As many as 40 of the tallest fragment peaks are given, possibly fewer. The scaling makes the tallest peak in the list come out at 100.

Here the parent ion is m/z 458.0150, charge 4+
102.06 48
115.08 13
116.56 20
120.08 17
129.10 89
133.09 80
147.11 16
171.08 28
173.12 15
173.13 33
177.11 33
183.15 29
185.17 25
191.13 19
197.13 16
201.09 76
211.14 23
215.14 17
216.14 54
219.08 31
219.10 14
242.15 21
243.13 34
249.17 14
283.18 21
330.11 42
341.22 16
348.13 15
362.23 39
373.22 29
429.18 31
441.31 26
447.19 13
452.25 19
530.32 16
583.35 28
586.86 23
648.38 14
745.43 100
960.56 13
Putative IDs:
1. DMTVPILVSKPPVFTGK - confident
Modifications: none
Calculated mass: 1828.0168 Da
Bond coverage: 9 of 16
Taxon: Homo sapiens
Residues whose order the peaks leave open: D1-T3, P5-I6, S9-K10, P12-V13, F14-G16
Ions assigned: 120.08 F immonium, 129.10 y1-H2O, 147.11 y1, 219.08 a2, 330.11 b3-H2O, 348.13 b3, 373.22 y7 2+, 429.18 b4-H2O, 447.19 b4, 452.25 y4, 530.32 y10 2+, 586.86 y11 2+, 648.38 y6, 745.43 y7, 960.56 y9

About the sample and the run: Material from Homo sapiens was analysed. Sample conditions: method: Q Exactive, LC-MS/MS. Enzyme: trypsin. Fragmentation used: HCD.